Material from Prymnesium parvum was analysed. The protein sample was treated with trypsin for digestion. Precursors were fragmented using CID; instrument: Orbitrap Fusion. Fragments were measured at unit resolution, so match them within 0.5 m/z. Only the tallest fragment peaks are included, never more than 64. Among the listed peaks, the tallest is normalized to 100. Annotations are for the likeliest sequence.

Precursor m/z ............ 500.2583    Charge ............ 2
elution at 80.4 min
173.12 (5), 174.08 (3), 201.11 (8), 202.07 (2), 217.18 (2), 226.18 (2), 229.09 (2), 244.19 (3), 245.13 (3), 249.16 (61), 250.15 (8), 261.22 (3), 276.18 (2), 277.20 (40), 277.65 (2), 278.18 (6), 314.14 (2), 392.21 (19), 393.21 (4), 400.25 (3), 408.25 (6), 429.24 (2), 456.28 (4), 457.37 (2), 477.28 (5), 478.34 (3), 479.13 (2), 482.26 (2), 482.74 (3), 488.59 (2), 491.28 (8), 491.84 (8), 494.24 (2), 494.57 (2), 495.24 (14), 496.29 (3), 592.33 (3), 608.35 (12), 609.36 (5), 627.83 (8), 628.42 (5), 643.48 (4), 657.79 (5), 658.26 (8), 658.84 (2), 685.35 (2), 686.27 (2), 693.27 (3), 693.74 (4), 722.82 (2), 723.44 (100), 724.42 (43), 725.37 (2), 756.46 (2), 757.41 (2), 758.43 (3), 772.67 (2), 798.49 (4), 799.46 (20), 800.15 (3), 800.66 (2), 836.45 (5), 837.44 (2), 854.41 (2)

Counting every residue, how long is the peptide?
8 residues long.

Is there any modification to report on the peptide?
No, none.

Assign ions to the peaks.
y2 +NK	261.22
y3 +F	408.25
y4 +S	495.24
y5 +L	608.35
y6 +D	723.44
b2 +YL	277.20
b3 +D	392.21
b5 +LS	592.33
y2-NH3	244.19
a2	249.16
b3 iso1	393.21
y4 iso1	496.29
y5 iso1	609.36
y6 iso1	724.42

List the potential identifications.
1. YLDLSFNK [confident, 99%]

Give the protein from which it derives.
Non-specific serine/threonine protein kinase (AB1Y20_014301, A0AB34IFE2), residues 233 to 240.